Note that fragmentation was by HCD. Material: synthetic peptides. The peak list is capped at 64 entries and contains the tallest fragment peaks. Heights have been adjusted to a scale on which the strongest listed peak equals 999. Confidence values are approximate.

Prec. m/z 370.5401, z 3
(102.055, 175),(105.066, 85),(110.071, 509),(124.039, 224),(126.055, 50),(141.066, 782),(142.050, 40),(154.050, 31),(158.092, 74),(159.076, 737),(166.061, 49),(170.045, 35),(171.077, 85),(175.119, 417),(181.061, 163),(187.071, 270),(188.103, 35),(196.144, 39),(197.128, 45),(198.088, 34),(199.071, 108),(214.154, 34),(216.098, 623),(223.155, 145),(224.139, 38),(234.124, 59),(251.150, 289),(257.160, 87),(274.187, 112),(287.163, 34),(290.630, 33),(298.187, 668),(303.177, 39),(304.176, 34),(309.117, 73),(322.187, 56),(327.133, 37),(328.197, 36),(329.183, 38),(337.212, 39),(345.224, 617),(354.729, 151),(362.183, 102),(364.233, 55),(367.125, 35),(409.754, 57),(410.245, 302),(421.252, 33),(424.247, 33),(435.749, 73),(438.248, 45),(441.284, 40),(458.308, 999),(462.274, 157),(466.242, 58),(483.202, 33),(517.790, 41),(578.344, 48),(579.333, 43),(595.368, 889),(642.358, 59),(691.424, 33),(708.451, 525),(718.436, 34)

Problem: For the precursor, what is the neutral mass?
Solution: In daltons, 1108.598, from (m/z − 1.00728) × 3.

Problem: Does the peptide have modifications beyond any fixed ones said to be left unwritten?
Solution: No modification to report.

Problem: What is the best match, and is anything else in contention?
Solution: GESQLHLAVR
Conf.: 0.99

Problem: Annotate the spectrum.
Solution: immonium E 102.06, immonium H 110.07, y1-NH3 158.09, a2 159.08, y1 175.12, b2 187.07, int. SQ-CO 188.10, int. SQ-H2O 198.09, int. SQ 216.10, int. LH-CO 223.16, int. LH 251.15, y2-NH3 257.16, y2 274.19, y5^2+ 298.19, int. HLA 322.19, y3-NH3 328.20, int. SQL 329.18, y3 345.22, y6^2+ 354.73, int. LHL 364.23, y7-NH3^2+ 410.25, y4-NH3 441.28, y4 458.31, y8^2+ 462.27, int. SQLH 466.24, y9-H2O^2+ 517.79, y5-NH3 578.34, y5 595.37, y6-NH3 691.42, y6 708.45

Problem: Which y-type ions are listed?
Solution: y1, y2, y3, y4, y5, y6 and y8.

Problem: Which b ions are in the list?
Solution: b2.